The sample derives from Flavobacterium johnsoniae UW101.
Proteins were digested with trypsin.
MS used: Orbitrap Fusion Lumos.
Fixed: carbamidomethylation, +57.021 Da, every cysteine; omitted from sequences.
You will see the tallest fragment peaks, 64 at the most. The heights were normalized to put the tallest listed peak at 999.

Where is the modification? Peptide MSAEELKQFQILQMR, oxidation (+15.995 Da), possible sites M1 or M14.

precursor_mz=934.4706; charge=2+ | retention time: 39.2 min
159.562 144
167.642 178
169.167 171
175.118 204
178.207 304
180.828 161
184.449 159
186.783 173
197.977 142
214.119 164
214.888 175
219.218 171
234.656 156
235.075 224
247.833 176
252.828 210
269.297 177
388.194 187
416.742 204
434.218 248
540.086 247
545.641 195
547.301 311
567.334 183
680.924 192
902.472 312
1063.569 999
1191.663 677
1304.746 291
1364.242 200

The modified residue is M1: M(ox)SAEELKQFQILQMR. The site that agrees with y4 at 547.301, y8 at 1063.569 and y9 at 1191.663 is M1 and not M14.

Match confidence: 0.99
Identified fragments: 175.118 (y1), 235.075 (b2), 434.218 (y3), 547.301 (y4), 902.472 (precursor-64^2), 1063.569 (y8), 1191.663 (y9), 1304.746 (y10)